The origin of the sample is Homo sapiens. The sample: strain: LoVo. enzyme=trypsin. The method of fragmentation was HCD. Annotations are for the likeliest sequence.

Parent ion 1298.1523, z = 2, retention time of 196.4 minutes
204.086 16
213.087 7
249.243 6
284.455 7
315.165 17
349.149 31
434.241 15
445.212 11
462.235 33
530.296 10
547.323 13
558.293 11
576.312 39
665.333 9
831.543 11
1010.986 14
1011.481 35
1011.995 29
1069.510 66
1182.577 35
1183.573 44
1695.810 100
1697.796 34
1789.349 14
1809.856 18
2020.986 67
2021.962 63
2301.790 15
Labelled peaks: y5 576.31 | y10 1069.51 | y11 1182.58 | y16 1695.81 | y19 2020.99 | y19 2+ 1010.99 | b3 315.17 | b4 462.24 | b4-NH3 445.21 | b5-NH3 558.29 | a4 434.24 | internal PD 213.09 | internal SNF 349.15 | y11 13C 1183.57
Assignment: LSNFLPDLPGMIDLPGSHDNSSLR
Reliability: very likely
Molecular formula: C113H179N31O37S | Calculated mass: 2594.2799 Da | Precursor error: +3.9 ppm | Bonds covered: 7 of 23 | From protein: Mediator of RNA polymerase II transcription subunit 19 (MED19, A0JLT2) | Protein positions: 105-128 | Taxon: Homo sapiens | Neutral mass: 2594.290 Da